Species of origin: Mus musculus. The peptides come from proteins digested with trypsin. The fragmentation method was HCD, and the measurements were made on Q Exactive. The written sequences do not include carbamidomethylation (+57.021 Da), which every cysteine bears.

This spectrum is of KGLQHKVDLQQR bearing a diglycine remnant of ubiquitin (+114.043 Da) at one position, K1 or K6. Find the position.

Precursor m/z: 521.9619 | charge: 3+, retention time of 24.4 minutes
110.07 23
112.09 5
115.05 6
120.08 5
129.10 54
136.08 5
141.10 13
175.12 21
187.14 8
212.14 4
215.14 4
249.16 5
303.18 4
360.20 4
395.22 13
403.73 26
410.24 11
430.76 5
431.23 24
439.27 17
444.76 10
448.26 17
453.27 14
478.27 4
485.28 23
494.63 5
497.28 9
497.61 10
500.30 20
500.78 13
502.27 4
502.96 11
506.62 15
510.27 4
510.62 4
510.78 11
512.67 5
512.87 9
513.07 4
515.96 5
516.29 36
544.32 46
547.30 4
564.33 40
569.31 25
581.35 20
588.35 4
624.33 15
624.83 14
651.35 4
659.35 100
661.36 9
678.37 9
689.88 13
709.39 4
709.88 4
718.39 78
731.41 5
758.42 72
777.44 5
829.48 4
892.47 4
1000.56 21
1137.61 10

The evidence from b5 at 564.33, y8++ at 569.31 and y11++ at 718.39 fits K6 and not K1. site: K6 | peptide: KGLQHK[+114.0429]VDLQQR.

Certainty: 99%
Fragment matches:
- y5, 659.35
- y11++, 718.39
- y6, 758.42
- y4, 544.32
- b5, 564.33
- precursor-NH3+++, 516.29
- b6++, 403.73
- y8++, 569.31
- y3, 431.23
- H immonium, 110.07
- y1, 175.12
- y7, 1000.56
- y9-H2O++, 624.33
- y9-NH3++, 624.83
- b7++, 453.27
- b6-NH3++, 395.22
- y10++, 689.88
- y7++, 500.78
- b3-H2O++, 141.10
- b8++, 510.78
- b4-NH3, 410.24
- y8, 1137.61
- b7-NH3++, 444.76
- precursor-H2O+++, 515.96
- R-NH3 immonium, 112.09
- b8-NH3++, 502.27
- b5-NH3, 547.30
- y11-NH3++, 709.88
- y2, 303.18
- y11-H2O++, 709.39